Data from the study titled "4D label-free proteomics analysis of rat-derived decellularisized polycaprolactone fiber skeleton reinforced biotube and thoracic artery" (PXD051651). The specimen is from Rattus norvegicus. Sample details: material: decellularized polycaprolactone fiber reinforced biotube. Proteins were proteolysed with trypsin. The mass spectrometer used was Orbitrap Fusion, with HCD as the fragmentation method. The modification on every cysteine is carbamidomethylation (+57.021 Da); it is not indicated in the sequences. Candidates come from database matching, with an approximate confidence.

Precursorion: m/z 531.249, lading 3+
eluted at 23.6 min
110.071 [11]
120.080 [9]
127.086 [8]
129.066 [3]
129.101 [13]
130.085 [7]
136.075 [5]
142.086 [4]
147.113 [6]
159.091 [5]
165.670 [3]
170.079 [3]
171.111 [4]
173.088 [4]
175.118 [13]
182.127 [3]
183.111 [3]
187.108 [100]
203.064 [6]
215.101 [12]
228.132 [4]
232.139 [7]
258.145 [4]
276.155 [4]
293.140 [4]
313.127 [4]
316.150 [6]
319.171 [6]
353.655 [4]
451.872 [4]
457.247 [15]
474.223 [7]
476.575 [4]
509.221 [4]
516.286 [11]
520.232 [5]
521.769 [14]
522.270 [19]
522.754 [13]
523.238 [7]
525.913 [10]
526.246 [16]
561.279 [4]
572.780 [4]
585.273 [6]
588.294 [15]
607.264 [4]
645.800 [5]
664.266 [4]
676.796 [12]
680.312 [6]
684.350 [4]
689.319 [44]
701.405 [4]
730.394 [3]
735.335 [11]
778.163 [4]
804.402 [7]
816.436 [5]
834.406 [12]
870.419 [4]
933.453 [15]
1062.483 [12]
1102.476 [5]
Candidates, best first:
1. DVSDIEEDKDGIEK [high, 99%]
Modifications: none | Elemental formula: C65H106N16O30 | Monoisotopic mass: 1590.7261 Da | Bond coverage: 9 of 13 | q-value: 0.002 | Protein's organism: Rattus norvegicus | Order taken from the database: D1-V2, D8-K9, D10-I12
Marked peaks:
110.071 [11] (unassigned)
120.080 [9] (unassigned)
127.086 [8] (unassigned)
129.066 [3] (unassigned)
129.101 [13] (y1-H2O+)
130.085 [7] (y1-NH3+)
136.075 [5] (unassigned)
142.086 [4] (unassigned)
147.113 [6] (y1+)
159.091 [5] (unassigned)
165.670 [3] (unassigned)
170.079 [3] (unassigned)
171.111 [4] (int GI)
173.088 [4] (unassigned)
175.118 [13] (unassigned)
182.127 [3] (unassigned)
183.111 [3] (unassigned)
187.108 [100] (a2+)
203.064 [6] (int SD)
215.101 [12] (b2+)
228.132 [4] (unassigned)
232.139 [7] (unassigned)
258.145 [4] (y2-H2O+)
276.155 [4] (y2+)
293.140 [4] (unassigned)
313.127 [4] (unassigned)
316.150 [6] (int SDI)
319.171 [6] (unassigned)
353.655 [4] (unassigned)
451.872 [4] (unassigned)
457.247 [15] (unassigned)
474.223 [7] (unassigned)
476.575 [4] (unassigned)
509.221 [4] (unassigned)
516.286 [11] (unassigned)
520.232 [5] (unassigned)
521.769 [14] (unassigned)
522.270 [19] (unassigned)
522.754 [13] (y9-H2O++)
523.238 [7] (y9-NH3++)
525.913 [10] (unassigned)
526.246 [16] (unassigned)
561.279 [4] (y5+)
572.780 [4] (unassigned)
585.273 [6] (unassigned)
588.294 [15] (y10++)
607.264 [4] (unassigned)
645.800 [5] (y11++)
664.266 [4] (unassigned)
676.796 [12] (unassigned)
680.312 [6] (y12-H2O++)
684.350 [4] (unassigned)
689.319 [44] (y12++)
701.405 [4] (unassigned)
730.394 [3] (unassigned)
735.335 [11] (unassigned)
778.163 [4] (unassigned)
804.402 [7] (y7+)
816.436 [5] (unassigned)
834.406 [12] (unassigned)
870.419 [4] (unassigned)
933.453 [15] (y8+)
1062.483 [12] (y9+)
1102.476 [5] (unassigned)